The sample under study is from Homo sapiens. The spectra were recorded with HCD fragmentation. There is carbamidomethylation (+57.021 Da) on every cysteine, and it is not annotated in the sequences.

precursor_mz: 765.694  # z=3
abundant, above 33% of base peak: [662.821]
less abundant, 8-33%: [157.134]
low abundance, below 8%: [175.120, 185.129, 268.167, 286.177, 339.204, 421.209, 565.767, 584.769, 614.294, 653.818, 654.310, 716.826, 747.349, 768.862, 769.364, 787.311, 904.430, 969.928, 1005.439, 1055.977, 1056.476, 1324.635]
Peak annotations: 175.120: y1, 904.430: y7, 565.767: y9^2, 614.294: y10^2, 1324.635: y11, 662.821: y11^2, 768.862: y13^2, 969.928: y17^2, 1055.977: y19^2, 185.129: b2, 286.177: b3, 653.818: y11-18^2, 654.310: y11-17^2, 268.167: b3-18, 339.204: b4-18, 157.134: a2, 421.209: int(PPPE), 1056.476: y19^2 M+1
Suggested sequence: AITAGSEEPDPPPEPMSEERR [90%]
Elemental formula: C95H151N27O37S
Calculated monoisotopic mass: 2294.0485 Da
Share of listed intensity explained: 92%
Bonds covered: 9 of 20
Residues whose order the peaks leave open: A1-I2, G5-E8, P9-D10, P13-E14, P15-R20